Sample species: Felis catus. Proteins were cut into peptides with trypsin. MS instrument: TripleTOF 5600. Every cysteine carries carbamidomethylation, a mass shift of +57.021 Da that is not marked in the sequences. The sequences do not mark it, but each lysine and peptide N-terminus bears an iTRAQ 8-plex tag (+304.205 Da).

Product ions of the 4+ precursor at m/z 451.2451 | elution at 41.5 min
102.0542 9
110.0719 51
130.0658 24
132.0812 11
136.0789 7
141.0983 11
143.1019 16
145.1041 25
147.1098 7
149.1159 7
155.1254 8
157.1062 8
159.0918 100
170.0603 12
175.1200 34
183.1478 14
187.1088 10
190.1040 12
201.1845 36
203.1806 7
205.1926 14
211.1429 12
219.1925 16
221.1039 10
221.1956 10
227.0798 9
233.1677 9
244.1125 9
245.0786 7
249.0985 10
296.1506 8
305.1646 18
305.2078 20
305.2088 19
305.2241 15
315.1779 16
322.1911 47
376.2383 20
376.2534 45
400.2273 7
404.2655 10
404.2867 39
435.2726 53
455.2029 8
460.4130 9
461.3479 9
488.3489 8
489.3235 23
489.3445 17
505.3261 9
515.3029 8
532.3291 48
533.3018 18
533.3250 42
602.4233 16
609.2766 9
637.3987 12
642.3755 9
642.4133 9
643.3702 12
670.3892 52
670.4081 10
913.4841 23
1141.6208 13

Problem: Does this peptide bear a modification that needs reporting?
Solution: No, there is none to report.

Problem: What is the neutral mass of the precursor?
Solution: First m/z − 1.00728, then × 4: 1800.951 Da.

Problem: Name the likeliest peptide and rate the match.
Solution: VEHWGLDEPLFR (99%)

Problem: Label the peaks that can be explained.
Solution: 175.12 (y1); 322.19 (y2); 435.27 (y3); 532.33 (y4); 404.29 (b1); 533.33 (b2); 670.39 (b3); 913.48 (b5); 1141.62 (b7); 305.16 (y2-17); 643.37 (y5-18); 515.30 (b2-18); 505.33 (a2); 642.38 (a3); 245.08 (int(DE)); 102.05 (imm E); 110.07 (imm H); 159.09 (imm W)